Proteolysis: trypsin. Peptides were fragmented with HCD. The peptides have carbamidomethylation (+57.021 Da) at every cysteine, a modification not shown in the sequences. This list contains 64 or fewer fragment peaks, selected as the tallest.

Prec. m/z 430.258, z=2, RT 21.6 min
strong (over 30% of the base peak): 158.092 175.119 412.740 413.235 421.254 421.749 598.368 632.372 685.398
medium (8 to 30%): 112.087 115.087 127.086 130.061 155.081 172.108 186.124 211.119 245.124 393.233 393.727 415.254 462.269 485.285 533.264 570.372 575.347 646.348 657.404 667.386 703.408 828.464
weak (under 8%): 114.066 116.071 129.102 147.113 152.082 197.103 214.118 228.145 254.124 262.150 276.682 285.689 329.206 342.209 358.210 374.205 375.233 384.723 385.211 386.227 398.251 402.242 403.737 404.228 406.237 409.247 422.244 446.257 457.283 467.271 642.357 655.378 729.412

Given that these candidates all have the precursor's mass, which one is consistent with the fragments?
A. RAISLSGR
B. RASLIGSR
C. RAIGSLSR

Option C: RAIGSLSR. b and y ions that find a matching peak: 5 for A, 7 for B and 11 for C.

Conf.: 99%
Fragment matches: 632.372 [y6+]; 175.119 [y1+]; 421.254 [precursor-H2O++]; 598.368 [b6+]; 421.749 [precursor-NH3++]; 685.398 [b7+]; 158.092 [y1-NH3+]; 245.124 [y2-NH3+]; 570.372 [a6+]; 462.269 [y4+]; 703.408 [y7+]; 485.285 [b5+]; 657.404 [a7+]; 211.119 [b2-NH3+]; 112.087 [R-NH3 immonium]; 667.386 [b7-H2O+]; 228.145 [b2+]; 375.233 [y3+]; 262.150 [y2+]; 358.210 [y3-NH3+]; 467.271 [b5-H2O+]; 398.251 [b4+]